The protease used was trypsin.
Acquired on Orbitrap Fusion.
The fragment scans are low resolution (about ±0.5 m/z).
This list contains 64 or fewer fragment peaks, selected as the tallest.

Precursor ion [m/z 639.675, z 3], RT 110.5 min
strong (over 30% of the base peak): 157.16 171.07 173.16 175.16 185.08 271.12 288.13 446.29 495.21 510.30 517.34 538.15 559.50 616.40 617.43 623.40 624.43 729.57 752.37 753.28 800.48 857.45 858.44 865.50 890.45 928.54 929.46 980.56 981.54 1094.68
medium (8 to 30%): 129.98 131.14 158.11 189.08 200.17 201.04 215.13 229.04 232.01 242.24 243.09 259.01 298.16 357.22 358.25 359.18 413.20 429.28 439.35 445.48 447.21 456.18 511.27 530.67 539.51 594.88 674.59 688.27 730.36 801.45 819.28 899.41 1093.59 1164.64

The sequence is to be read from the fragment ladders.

The precursor is at m/z 639.675, its charge is 3+, and its neutral mass is 1916.003 Da.

From a start of water plus a proton (19.018), the y ions read from the C-terminal end:
y1 175.16: +156.14 = R
y2 288.13: +112.97 = L/I
y3 359.18: +71.05 = A
y4 446.29: +87.11 = S
y5 517.34: +71.05 = A
y6 616.40: +99.06 = V
y7 729.57: +113.17 = L/I
y8 800.48: +70.91 = A
y9 857.45: +56.97 = G
y10 928.54: +71.09 = A
Step from the last y ion to MH+: 988.47 = residues left unassigned

b ions read from the N-terminal end; the starting point is a proton (1.007):
b2 189.08: +188.07 = a gap consistent with G + M, or S + T
b(n) 688.27: +499.19 = residues left unassigned
b(n) 819.28: +131.01 = M
b(n) 890.45: +71.17 = A

The complement of y 928.54 lies 99.03 from b 890.45: V

So far the sequence reads [188.07 Da][499.19 Da]MAVAGALVASALR, with masses in place of the unread parts. L is written for L/I.

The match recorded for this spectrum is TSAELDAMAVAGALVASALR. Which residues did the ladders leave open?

- TS: calculated 188.080, observed 188.07
- AELDA: calculated 499.228, observed 499.19
Calculated mass 1916.004 Da; observed 1916.003 Da.

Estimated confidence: 99%
Ion assignments: 157.16 y(1)-H2O; 171.07 b(2)-H2O; 175.16 y(1); 189.08 b(2); 288.13 y(2); 359.18 y(3); 429.28 y(4)-NH3 or y(9)(2+); 446.29 y(4); 495.21 b(10)(2+); 517.34 y(5); 530.67 b(11)(2+); 559.50 b(12)(2+); 594.88 b(13)(2+); 616.40 y(6); 617.43 y(6) isotope; 688.27 b(7); 729.57 y(7); 800.48 y(8); 801.45 y(8) isotope; 819.28 b(8); 857.45 y(9); 858.44 y(9) isotope; 890.45 b(9); 928.54 y(10); 929.46 y(10) isotope